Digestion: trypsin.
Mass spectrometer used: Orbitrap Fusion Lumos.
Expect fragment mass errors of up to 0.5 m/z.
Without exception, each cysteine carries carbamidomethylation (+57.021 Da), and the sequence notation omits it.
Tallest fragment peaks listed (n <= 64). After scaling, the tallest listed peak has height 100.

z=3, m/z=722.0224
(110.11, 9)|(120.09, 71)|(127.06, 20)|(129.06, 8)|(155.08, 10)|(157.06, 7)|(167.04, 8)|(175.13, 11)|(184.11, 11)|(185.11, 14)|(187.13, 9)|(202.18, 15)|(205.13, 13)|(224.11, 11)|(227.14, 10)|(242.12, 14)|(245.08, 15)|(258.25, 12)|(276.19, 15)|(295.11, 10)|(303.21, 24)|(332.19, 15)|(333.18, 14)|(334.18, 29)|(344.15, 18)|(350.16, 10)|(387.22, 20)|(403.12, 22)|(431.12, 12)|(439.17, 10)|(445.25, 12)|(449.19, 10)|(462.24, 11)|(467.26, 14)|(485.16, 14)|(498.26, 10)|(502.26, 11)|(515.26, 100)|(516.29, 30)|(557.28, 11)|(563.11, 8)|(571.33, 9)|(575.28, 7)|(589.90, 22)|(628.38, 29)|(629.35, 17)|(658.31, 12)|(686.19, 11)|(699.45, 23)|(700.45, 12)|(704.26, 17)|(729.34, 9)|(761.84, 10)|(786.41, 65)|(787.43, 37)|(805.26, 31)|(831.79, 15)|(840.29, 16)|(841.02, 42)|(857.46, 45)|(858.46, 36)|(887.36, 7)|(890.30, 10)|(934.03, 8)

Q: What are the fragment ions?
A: 515.26 (y4); 120.09 (immonium F); 786.41 (y7); 857.46 (y8); 787.43 (y7 M+1); 805.26 (y15²⁺); 516.29 (y4 M+1); 628.38 (y5); 303.21 (y2); 699.45 (y6); 589.90 (y11²⁺); 127.06 (b2-H2O); 202.18 (b3); 485.16 (b6); 467.26 (b6-H2O); 700.45 (y6 M+1); 258.25 (y4²⁺); 184.11 (b3-H2O); 498.26 (y4-NH3); 761.84 (y14²⁺); 129.06 (y1-H2O); 887.36 (b10)

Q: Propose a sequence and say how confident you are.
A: {"GSGPSVASDEVSSFASALPDRK": 0.99}

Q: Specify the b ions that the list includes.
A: b3, b6 and b10.

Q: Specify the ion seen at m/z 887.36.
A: The m/z 887.36 peak is b10, meaning the first 10 residues (GSGPSVASDE), charge 1+.

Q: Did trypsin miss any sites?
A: It contains 1, located after R21.

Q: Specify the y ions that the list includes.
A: y2, y4, y5, y6, y7, y8, y11, y14 and y15.